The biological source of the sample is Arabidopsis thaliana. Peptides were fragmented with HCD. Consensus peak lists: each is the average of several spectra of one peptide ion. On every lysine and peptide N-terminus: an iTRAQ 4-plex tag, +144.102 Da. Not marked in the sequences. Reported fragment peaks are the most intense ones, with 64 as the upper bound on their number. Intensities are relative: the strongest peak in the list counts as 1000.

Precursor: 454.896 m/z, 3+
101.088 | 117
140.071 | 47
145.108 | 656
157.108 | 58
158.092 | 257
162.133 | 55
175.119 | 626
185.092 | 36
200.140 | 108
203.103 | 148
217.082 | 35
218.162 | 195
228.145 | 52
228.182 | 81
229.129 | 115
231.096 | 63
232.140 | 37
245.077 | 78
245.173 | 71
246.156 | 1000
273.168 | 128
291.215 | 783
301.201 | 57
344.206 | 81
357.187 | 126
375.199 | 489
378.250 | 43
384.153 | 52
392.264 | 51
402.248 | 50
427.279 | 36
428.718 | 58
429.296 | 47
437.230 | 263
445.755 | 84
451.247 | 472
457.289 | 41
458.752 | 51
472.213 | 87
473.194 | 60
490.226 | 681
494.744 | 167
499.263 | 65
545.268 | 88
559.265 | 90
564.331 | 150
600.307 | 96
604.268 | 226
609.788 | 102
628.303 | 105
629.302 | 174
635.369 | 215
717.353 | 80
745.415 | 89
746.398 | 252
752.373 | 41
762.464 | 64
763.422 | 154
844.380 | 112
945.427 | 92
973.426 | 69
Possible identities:
* TEDNIRDEAR (high)
Formula: C51[13C]3H91N18[15N]O22
Calculated monoisotopic mass: 1361.6657 Da
Bonds covered: 9 of 9
Species: Arabidopsis thaliana
Order taken from the database: none
Fragment ions:
  175.119 y1
  246.156 b1
  375.199 b2
  490.226 b3
  604.268 b4
  717.353 b5
  437.230 b6++
  494.744 b7++
  559.265 b8++
  157.108 y1-H2O
  158.092 y1-NH3
  228.145 y2-H2O
  229.129 y2-NH3
  473.194 y4-NH3
  629.302 y5-NH3
  357.187 b2-H2O
  472.213 b3-H2O
  428.718 b6-NH3++
  218.162 a1
  217.082 ED-CO internal
  245.077 ED internal
  499.263 DNIR internal
  145.108 intact tag